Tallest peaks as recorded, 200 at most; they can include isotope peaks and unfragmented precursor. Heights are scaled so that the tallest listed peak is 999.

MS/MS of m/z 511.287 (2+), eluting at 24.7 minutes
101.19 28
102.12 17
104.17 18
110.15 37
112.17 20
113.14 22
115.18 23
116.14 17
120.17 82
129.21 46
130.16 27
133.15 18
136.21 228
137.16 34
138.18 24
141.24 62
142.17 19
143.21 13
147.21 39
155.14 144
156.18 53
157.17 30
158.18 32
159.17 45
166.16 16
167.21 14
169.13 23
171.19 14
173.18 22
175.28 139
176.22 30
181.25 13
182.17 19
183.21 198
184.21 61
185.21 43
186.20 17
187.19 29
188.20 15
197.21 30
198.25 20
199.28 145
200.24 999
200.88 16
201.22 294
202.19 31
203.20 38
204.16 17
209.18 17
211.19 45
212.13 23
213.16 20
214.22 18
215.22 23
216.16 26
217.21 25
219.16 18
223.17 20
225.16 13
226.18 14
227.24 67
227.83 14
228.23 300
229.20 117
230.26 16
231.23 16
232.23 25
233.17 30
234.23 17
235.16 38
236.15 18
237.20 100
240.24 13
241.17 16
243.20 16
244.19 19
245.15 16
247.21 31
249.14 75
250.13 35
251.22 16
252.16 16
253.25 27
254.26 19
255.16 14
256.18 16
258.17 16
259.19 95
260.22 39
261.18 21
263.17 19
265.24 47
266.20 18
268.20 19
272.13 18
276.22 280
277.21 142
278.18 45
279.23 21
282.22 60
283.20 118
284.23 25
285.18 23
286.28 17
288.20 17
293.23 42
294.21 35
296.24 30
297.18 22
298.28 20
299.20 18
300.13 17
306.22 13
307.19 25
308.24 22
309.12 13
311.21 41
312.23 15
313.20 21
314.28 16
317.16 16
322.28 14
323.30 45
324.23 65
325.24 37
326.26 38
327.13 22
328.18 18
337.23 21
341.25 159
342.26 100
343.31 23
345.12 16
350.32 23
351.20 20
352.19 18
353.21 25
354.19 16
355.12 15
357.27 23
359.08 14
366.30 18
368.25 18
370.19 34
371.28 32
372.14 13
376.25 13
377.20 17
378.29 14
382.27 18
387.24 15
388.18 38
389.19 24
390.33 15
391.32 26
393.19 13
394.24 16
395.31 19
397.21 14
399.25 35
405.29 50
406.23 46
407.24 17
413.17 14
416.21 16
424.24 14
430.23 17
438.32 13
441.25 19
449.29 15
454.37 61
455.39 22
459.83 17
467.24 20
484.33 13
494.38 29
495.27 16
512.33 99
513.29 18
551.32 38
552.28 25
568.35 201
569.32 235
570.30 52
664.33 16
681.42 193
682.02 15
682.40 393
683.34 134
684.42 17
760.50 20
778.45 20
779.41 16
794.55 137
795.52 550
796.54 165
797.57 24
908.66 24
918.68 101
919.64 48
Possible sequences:
1) NLLLYETR, 99%
Mods: none; Elemental formula: C46H76N12O14; Explained intensity: 31%; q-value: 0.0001; Protein match: Lamin-C isoform X1 (LOC413222, A0A7M7IPV2); Protein positions: 147-154
Peak identities: 136.21 = imm. Y, 158.18 = y1-NH3, 175.28 = y1, 200.24 = a2, 211.19 = b2-NH3, 228.23 = b2, 259.19 = y2-NH3, 276.22 = y2, 323.30 = b3-H2O, 324.23 = b3-NH3, 341.25 = b3, 405.29 = y3, 454.37 = b4, 455.39 = b4 13C, 551.32 = y4-NH3, 568.35 = y4, 681.42 = y5, 794.55 = y6

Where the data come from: Taxon: Apis mellifera. Experimental condition: material: hemocytes; extract: cell-surface tryptic shaving peptides. Proteins were digested with trypsin. Measured on Orbitrap Exploris 240 (HCD). Fragment tolerance: 0.5 m/z.